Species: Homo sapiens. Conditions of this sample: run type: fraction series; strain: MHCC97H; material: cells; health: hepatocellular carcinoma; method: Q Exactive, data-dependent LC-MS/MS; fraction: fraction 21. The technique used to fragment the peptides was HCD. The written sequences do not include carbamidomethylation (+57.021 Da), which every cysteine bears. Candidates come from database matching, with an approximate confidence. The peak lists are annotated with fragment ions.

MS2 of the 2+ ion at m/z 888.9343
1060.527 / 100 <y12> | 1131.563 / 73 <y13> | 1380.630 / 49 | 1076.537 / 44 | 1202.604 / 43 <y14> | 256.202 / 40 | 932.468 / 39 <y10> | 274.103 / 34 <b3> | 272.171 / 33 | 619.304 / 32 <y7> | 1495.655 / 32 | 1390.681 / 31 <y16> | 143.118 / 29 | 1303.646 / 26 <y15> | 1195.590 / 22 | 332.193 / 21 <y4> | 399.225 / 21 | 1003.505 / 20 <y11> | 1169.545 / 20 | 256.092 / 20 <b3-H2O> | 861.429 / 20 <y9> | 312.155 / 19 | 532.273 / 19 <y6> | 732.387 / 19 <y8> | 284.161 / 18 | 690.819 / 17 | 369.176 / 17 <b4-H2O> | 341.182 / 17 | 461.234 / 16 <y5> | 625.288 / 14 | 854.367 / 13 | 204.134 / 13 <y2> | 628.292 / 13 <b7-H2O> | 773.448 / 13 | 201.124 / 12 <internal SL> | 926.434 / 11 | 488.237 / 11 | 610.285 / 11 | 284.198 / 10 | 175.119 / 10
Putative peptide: ADSLSTAAGAAELSAEGAGK 99%
Molecular formula: C72H121N21O31; Monoisotopic mass: 1775.8537 Da; Mass error: +0.2 ppm; Taxon: Homo sapiens; Measured neutral mass: 1775.854 Da; Stretches of unproven order: A1-S3, G17-A18, G19-K20